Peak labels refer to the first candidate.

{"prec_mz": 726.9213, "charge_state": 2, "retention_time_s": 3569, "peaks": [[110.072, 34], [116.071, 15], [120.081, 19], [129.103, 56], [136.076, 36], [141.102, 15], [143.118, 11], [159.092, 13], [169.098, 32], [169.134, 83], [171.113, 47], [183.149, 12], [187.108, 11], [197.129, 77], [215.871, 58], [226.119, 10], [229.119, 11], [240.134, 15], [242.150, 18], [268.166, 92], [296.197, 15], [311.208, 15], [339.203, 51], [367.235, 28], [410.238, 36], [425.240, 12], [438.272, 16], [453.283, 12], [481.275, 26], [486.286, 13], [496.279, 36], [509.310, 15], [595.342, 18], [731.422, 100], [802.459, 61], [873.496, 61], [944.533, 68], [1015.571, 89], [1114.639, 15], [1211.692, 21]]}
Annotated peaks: [(731.422, "y7"), (268.166, "int APV"), (1015.571, "y11"), (169.134, "int PV-CO"), (197.129, "int PV"), (944.533, "y10"), (873.496, "y9"), (802.459, "y8"), (339.203, "b4"), (171.113, "b2"), (410.238, "int PVAAA"), (169.098, "int AP"), (481.275, "int PVAAAA"), (1211.692, "y13"), (120.081, "immonium F"), (242.150, "b3"), (438.272, "b5"), (240.134, "int AAP"), (141.102, "int AP-CO"), (1114.639, "y12"), (509.310, "b6"), (311.208, "a4"), (143.118, "a2")]
Proposed peptides:
1) VAAPVAAAAPVFAARA 99%
PTMs: none
Calculated monoisotopic mass: 1451.8249 Da
Precursor error: +2.2 ppm
From protein: Larval cuticle protein A2B (HERILL_LOCUS6310, A0A7R8YT67)
Protein positions: 92-107
Taxon: Hermetia illucens
Neutral mass: 1451.828 Da
Order taken from the database: V1-A2, P10-A16

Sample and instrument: This one is from Hermetia illucens. Conditions of this sample: material: whole larvae; time: fifth-instar larvae, 24 h after challenge; treatment: untreated control; extract: 8 M urea lysate, ultrafiltration filtrate (peptides). Digestion protocol: none (no protease). Fragmentation: HCD; instrument: Q Exactive HF-X.